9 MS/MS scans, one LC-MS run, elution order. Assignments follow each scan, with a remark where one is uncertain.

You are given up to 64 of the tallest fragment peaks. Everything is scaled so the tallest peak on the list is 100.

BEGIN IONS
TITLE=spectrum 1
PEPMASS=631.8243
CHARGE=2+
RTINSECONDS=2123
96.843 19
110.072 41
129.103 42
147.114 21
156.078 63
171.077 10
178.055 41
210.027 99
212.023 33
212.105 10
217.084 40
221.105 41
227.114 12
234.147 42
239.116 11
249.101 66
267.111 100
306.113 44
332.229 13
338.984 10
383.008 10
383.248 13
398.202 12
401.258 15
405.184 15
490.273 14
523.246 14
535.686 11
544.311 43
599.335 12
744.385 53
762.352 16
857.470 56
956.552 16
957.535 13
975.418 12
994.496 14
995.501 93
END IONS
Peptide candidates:
1. GTM[Oxidation]VLAEPDGKK with an M+1 precursor, 0.90
Identified fragments:
857.470	y8
744.385	y7
306.113	b3
544.311	y5
129.103	y1-H2O
147.114	y1
956.552	y9
405.184	b4
332.229	y3
398.202	internal PDGK

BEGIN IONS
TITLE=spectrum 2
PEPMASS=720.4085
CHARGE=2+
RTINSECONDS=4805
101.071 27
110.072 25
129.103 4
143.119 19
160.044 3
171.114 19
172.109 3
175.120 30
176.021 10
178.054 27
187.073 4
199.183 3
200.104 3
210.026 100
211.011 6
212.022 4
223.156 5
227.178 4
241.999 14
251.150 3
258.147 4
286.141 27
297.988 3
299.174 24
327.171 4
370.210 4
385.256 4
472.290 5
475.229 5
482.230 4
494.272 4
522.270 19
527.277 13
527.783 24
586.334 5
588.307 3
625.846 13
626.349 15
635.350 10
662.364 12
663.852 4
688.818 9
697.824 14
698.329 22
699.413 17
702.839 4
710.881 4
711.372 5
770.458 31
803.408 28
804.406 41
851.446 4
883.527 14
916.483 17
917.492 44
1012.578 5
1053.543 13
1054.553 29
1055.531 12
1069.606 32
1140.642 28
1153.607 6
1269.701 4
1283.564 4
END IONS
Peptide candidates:
1. AVQAGELALNSPIR with an M+1 precursor, 0.99
Identified fragments:
1069.606	y10
770.458	y7
175.120	y1
1054.553	b11
1140.642	y11
101.071	immonium Q
299.174	b3
171.114	b2
143.119	a2
699.413	y6
626.349	y12-NH3²⁺
883.527	y8
625.846	y12-H2O²⁺
586.334	y5
1012.578	y9
472.290	y4
385.256	y3
370.210	b4

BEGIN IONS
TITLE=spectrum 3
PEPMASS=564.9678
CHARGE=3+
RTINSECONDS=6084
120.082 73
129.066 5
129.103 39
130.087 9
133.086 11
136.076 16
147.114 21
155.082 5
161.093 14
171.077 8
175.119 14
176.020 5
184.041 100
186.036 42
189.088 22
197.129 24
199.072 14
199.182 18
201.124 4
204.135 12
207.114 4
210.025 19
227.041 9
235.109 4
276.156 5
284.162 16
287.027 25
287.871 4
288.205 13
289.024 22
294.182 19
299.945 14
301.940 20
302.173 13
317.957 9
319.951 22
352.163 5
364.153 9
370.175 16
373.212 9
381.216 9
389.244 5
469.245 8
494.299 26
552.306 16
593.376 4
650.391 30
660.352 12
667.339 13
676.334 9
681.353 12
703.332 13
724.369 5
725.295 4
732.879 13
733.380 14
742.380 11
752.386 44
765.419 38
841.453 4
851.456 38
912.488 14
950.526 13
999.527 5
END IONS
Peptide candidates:
1. TSLAPGSQVVAEYLEK with an M+1 precursor, 0.99
Identified fragments:
752.386	y6
129.103	y1-H2O
851.456	y7
189.088	b2
147.114	y1
284.162	b3-H2O
370.175	internal PGSQ
552.306	y4
136.076	immonium Y
161.093	a2
302.173	b3
950.526	y8
681.353	y5
660.352	y12²⁺
742.380	b8
364.153	internal AEY
373.212	b4
130.087	y1-NH3
469.245	internal PGSQV
171.077	b2-H2O
389.244	y3
724.369	b8-H2O
276.156	y2
841.453	b9

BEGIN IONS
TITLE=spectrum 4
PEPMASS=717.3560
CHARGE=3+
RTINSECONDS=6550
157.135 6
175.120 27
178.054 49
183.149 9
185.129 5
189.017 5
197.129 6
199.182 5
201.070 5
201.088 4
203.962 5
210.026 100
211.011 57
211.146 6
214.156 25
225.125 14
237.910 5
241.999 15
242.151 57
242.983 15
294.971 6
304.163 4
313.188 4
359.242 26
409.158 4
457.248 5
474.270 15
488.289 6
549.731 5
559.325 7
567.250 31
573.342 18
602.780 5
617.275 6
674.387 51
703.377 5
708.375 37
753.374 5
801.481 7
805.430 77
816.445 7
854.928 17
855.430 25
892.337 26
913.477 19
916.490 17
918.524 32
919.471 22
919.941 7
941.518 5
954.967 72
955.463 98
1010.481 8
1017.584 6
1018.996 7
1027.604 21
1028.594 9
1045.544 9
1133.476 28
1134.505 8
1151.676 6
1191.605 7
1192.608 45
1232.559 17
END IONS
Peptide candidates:
1. IQAEGQNSPADVIMTVDIAR with a sodium ion in place of a proton (+21.982 Da) (unlocalised), 0.90
Identified fragments:
955.463	y18²⁺ M+1
805.430	y7
954.967	y18²⁺
242.151	b2
674.387	y6
175.120	y1
359.242	y3
855.430	y16²⁺ M+1
214.156	a2
573.342	y5
854.928	y16²⁺
1232.559	b12
474.270	y4
225.125	b2-NH3
1010.481	y19-NH3²⁺
1018.996	y19²⁺
1017.584	y9
157.135	internal IA-CO
185.129	internal IA
753.374	y14-H2O²⁺
457.248	y4-NH3
313.188	b3
201.088	internal AE

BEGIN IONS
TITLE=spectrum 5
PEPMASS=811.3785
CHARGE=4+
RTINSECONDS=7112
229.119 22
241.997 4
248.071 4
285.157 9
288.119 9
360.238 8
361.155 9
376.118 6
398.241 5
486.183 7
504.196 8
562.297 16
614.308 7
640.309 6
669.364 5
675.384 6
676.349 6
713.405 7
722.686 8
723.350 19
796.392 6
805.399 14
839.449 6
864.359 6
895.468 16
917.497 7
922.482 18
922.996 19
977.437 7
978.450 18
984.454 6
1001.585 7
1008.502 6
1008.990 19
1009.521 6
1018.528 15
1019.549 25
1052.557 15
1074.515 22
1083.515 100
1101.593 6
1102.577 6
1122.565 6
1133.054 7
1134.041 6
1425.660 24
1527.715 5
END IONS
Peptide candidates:
1. TGETDISC[Carbamidomethyl]LVPIYEHTPC[Carbamidomethyl]C[Carbamidomethyl]LGYLSDGKR with an M+1 precursor, 0.90
Identified fragments:
1083.515	y18²⁺
1425.660	y12
1074.515	y18-H2O²⁺
229.119	internal DI
978.450	y16²⁺
895.468	y8
562.297	y5
361.155	internal ISC[Carbamidomethyl]
288.119	b3
360.238	y3
504.196	b5
722.686	y18³⁺
977.437	b9
486.183	b5-H2O
1133.054	y19²⁺
864.359	b8
675.384	y6
640.309	internal PIYEH
248.071	internal SC[Carbamidomethyl]

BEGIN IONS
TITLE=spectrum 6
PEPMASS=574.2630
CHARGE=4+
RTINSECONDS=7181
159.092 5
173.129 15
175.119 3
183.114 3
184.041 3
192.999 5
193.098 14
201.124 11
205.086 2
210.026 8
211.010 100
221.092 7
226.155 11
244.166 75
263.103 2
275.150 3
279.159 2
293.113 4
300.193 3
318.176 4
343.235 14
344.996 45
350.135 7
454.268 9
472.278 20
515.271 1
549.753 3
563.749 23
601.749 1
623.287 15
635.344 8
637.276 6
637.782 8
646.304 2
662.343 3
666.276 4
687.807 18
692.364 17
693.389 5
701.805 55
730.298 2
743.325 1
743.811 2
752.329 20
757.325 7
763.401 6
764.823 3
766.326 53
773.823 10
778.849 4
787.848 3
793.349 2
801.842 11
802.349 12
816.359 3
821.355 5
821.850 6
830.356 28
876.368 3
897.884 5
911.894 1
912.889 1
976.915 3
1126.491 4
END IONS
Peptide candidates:
1. SLVWYVPENFEEAGYEVPK with a calcium ion in place of two protons (+37.947 Da) (unlocalised), 0.90
Identified fragments:
244.166	y2
472.278	y4
692.364	y6
173.129	a2
343.235	y3
226.155	y2-H2O
201.124	b2
773.823	y13²⁺
454.268	y4-H2O
635.344	y5
350.135	internal GYE
763.401	y7
159.092	immonium W
318.176	y5²⁺
1126.491	b9
183.114	b2-H2O
300.193	b3
764.823	y13-H2O²⁺

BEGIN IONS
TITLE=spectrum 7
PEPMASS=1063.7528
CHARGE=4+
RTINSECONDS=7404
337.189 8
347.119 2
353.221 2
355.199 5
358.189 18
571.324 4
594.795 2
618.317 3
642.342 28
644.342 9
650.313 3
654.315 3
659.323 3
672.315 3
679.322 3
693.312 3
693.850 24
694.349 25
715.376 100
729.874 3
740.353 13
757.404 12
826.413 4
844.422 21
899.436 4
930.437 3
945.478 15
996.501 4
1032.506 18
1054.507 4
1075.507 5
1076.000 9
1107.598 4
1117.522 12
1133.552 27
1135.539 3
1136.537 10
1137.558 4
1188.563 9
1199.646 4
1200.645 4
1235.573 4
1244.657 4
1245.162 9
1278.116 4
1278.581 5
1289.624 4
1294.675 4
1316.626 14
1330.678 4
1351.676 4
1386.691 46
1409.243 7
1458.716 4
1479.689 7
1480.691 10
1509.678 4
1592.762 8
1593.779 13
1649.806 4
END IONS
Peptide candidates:
1. SIDRVWSGTDAQYLGFNFNVMDSSTAPGVTSTEPGGLESR with an M+3 precursor, 0.70
2. SIDRVWSGTDAQYLGFN[Deamidated]FNVMDSSTAPGVTSTEPGGLESR with an M+2 precursor, 0.10
3. SIDRVWSGTDAQYLGFNFN[Deamidated]VMDSSTAPGVTSTEPGGLESR with an M+2 precursor, 0.10
A deamidated peptide is hard to tell from a heavier isotope of the unmodified one.
Identified fragments for the first candidate:
715.376	y7
1386.691	y14
1133.552	y11
694.349	y14²⁺ M+1
693.850	y14²⁺
844.422	b7
358.189	y7²⁺
1032.506	y10
945.478	y9
1316.626	b12
1593.779	b14 M+1
740.353	b13²⁺
757.404	b6
1117.522	b10
1480.691	b27²⁺
1188.563	b11
1592.762	b14
1479.689	b13
355.199	internal PGVT
571.324	b5
1289.624	y13
826.413	b7-H2O
1649.806	b15
618.317	y6
650.313	b12-NH3²⁺
594.795	b11²⁺

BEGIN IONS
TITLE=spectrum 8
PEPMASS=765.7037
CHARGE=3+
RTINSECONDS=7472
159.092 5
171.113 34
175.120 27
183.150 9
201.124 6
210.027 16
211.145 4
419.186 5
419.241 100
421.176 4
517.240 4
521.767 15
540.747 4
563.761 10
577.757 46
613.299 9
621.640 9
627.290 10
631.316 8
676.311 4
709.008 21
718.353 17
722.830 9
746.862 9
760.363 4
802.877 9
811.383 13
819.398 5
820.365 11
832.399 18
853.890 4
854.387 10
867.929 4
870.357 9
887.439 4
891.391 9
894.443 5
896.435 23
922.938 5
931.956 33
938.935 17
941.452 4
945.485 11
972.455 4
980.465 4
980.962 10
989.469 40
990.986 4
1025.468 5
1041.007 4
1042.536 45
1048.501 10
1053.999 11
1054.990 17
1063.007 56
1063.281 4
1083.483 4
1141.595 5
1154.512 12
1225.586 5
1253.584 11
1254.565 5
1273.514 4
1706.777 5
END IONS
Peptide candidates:
1. AVFDAGIEAIEVPLNSPDPFR and a calcium ion in place of two protons (+37.947 Da), position not fixed by the fragments, 0.90
Identified fragments:
419.241	y3
1063.007	y19²⁺
1042.536	y9
989.469	y18²⁺
171.113	b2
931.956	y17²⁺
175.120	y1
896.435	y16²⁺
709.008	y19³⁺
832.399	y7
718.353	y6
521.767	y9²⁺
811.383	y14²⁺
1154.512	b11
1253.584	b12
1053.999	y19-H2O²⁺
945.485	y8
980.962	y18-NH3²⁺
183.150	internal PL-CO
802.877	y14-NH3²⁺
631.316	y5
1141.595	y10
1025.468	b10
922.938	y17-H2O²⁺
1225.586	a12
517.240	y4-NH3
887.439	y16-H2O²⁺
867.929	y15²⁺
980.465	y18-H2O²⁺
211.145	internal PL

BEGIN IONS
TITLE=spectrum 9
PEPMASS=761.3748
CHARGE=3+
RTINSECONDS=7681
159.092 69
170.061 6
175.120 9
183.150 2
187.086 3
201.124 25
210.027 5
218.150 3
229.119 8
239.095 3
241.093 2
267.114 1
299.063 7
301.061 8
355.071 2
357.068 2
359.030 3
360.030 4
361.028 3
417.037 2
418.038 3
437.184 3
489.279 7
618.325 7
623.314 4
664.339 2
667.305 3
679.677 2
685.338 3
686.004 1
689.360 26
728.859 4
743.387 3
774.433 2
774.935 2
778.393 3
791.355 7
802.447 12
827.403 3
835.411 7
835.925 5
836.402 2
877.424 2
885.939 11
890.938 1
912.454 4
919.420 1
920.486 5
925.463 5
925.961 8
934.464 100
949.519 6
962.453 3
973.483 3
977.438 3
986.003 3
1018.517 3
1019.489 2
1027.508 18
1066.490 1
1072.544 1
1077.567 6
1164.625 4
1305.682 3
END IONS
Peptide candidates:
1. DIWPTNVEIDQFIAENVTR + a sodium ion in place of a proton (+21.982 Da) (site open), 0.90
Identified fragments:
934.464	y16²⁺
159.092	immonium W
689.360	y6
201.124	a2
1027.508	y17²⁺
802.447	y7
885.939	y15²⁺
175.120	y1
925.961	y16-NH3²⁺
229.119	b2
618.325	y5
835.411	y14²⁺
489.279	y4
949.519	y8
1077.567	y9
925.463	y16-H2O²⁺
728.859	y12²⁺
623.314	y16³⁺
685.338	y17³⁺
778.393	y13²⁺
977.438	b8
1305.682	y11
877.424	y15-NH3²⁺

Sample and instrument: Protease used: trypsin. The instrument in this experiment was Q Exactive.